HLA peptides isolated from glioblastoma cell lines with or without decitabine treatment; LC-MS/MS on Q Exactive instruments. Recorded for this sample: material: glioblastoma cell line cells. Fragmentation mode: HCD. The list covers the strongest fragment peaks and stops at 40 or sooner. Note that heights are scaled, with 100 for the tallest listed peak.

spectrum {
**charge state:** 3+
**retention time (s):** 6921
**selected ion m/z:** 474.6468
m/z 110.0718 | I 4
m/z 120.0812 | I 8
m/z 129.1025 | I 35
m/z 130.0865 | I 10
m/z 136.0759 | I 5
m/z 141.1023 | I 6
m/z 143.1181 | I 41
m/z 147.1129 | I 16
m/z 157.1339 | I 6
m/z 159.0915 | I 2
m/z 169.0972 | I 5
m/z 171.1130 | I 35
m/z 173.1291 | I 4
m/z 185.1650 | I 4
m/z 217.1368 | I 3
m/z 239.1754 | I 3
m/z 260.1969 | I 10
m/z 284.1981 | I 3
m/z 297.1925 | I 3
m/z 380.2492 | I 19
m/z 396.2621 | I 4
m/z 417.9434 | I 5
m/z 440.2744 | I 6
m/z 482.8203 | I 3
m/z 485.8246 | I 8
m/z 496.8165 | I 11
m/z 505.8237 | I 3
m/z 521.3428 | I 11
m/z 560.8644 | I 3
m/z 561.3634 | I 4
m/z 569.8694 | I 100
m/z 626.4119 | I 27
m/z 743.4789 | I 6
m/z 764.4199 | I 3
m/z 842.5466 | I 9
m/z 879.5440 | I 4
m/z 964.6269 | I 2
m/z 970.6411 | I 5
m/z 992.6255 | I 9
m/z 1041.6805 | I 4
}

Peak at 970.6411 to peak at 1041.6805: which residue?
gap=71.0394; residue=alanine (A); residue mass=71.0371

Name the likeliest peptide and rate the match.
1) AVIPAKVVREVLK (99%)

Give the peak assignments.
[(147.11, "y1"), (260.20, "y2"), (743.48, "y6"), (842.55, "y7"), (970.64, "y8"), (485.82, "y8^2"), (1041.68, "y9"), (521.34, "y9^2"), (569.87, "y10^2"), (380.25, "y10^3"), (626.41, "y11^2"), (417.94, "y11^3"), (171.11, "b2"), (284.20, "b3"), (129.10, "y1-18"), (130.09, "y1-17"), (560.86, "y10-18^2"), (143.12, "a2"), (141.10, "internal PA-28"), (169.10, "internal PA"), (297.19, "internal PAK"), (396.26, "internal PAKV")]